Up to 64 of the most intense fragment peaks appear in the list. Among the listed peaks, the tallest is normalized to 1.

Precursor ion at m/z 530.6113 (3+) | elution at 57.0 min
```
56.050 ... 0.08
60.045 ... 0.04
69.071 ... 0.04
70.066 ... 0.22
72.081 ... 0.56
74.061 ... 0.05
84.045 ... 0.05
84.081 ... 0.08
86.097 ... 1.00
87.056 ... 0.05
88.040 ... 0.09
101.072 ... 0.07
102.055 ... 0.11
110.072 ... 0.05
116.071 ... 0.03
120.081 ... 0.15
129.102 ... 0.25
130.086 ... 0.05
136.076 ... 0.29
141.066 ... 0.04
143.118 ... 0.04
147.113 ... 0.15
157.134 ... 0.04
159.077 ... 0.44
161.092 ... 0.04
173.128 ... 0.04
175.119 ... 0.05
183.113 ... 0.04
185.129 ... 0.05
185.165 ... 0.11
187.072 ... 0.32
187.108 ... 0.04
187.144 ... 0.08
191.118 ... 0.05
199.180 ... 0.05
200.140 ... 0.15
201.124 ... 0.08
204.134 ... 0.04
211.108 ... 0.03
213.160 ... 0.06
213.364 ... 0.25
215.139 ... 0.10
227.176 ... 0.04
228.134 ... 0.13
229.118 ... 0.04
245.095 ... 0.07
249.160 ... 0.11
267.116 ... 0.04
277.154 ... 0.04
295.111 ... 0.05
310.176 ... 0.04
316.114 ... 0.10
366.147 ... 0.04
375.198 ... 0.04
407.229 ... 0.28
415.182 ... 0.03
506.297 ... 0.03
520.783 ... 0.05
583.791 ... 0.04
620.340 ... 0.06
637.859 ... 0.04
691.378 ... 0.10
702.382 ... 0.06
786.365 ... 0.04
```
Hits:
1. DAEVQKDIANVPYK (high, 99%)
Mods: none; Error: +1.5 ppm; Share of listed intensity explained: 73%; Bond coverage: 10 of 13; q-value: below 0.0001; Order not fixed by the main ion series: D1-A2, Q5-D7
Peaks accounted for:
86.097  L/I immonium
72.081  V immonium
159.077  a2
187.072  b2
136.076  Y immonium
407.229  y3
129.102  y1-H2O
70.066  P immonium
147.113  y1
200.140  internal VQ-CO
228.134  internal VQ
102.055  E immonium
316.114  b3
691.378  y6
88.040  a1
201.124  internal EV-CO
84.081  K-NH3 immonium
101.072  Q immonium
702.382  y12^2+
620.340  y5
74.061  y1^2+
87.056  N immonium
84.045  E-H2O immonium
130.086  y1-NH3
185.129  internal IA
786.365  b7
157.134  internal IA-CO
310.176  y2
583.791  b11-NH3^2+
229.118  internal EV
637.859  y11^2+
211.108  internal EV-H2O
415.182  b4
506.297  y4

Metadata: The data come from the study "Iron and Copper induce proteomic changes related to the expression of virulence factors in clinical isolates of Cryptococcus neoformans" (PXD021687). Species: Cryptococcus neoformans VNI. Experimental condition: strain: clinical isolate 2807 (VNI); material: cytoplasmic protein extract of yeast cells; medium: minimal medium. Enzyme: trypsin. The data come from Q Exactive HF.